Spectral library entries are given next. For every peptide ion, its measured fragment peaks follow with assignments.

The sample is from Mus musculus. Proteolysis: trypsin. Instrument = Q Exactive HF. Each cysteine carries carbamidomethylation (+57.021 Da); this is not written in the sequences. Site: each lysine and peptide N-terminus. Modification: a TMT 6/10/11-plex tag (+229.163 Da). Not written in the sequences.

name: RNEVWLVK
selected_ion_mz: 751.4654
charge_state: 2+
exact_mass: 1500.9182
mz_values: [176.159, 188.159, 230.170, 248.180, 279.133, 287.191, 344.248, 372.280, 376.275, 386.270, 400.275, 401.278, 443.317, 444.320, 471.312, 472.315, 475.343, 489.359, 584.334, 588.427, 601.361, 612.329, 629.355, 711.397, 742.951, 774.505, 869.481, 897.475, 914.501, 999.590, 1010.559, 1027.587, 1098.661, 1109.627, 1126.652, 1144.666, 1326.773, 1327.770, 1343.796, 1344.796]
intensity_values: [7, 15, 100, 13, 10, 43, 24, 37, 58, 14, 46, 61, 10, 15, 26, 43, 18, 7, 11, 12, 10, 23, 14, 24, 22, 10, 7, 22, 7, 10, 13, 7, 10, 8, 8, 13, 8, 11, 18, 38]
ann: [null, null, "cleaved tag", null, null, null, null, null, "y1", "b1", null, null, null, null, null, "a2", "y2", null, null, "y3", "a3", "b3-NH3", "b3", "b4-NH3", "prec-NH3^2", "y4", null, "b5-NH3", "b5", "a6", "b6-NH3", "b6", "a7", "b7-NH3", "b7", null, null, null, null, null]
Assignment confidence: secure

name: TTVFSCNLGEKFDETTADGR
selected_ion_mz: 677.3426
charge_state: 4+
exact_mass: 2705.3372
mz_values: [120.081, 133.043, 136.076, 158.092, 175.119, 175.156, 183.113, 188.160, 200.139, 215.114, 230.170, 232.140, 233.165, 248.181, 275.081, 331.218, 376.276, 388.239, 404.271, 414.255, 418.204, 432.265, 473.328, 487.308, 503.339, 513.324, 519.253, 531.334, 544.329, 620.300, 650.407, 731.331, 747.424, 749.342, 765.434, 777.883, 806.425, 834.461, 864.369, 1039.508]
intensity_values: [100, 19, 11, 11, 17, 6, 7, 8, 7, 8, 94, 86, 7, 16, 8, 15, 27, 9, 7, 9, 6, 50, 14, 17, 23, 12, 8, 89, 10, 13, 8, 6, 16, 16, 18, 23, 9, 8, 8, 10]
ann: ["F immonium", "C(cam) immonium", null, "y1-NH3", "y1", null, null, null, null, "y2-NH3", "cleaved tag", "y2", null, null, "CN internal", "b1", null, null, "a2", "b2-H2O", "y4", "b2", null, "EK internal", "a3", "b3-H2O", "y5", "b3", "GEK internal", "y6", null, "y7-H2O", "b5-H2O", "y7", "b5", "y12^2", null, null, "y8", "b7"]
Assignment confidence: secure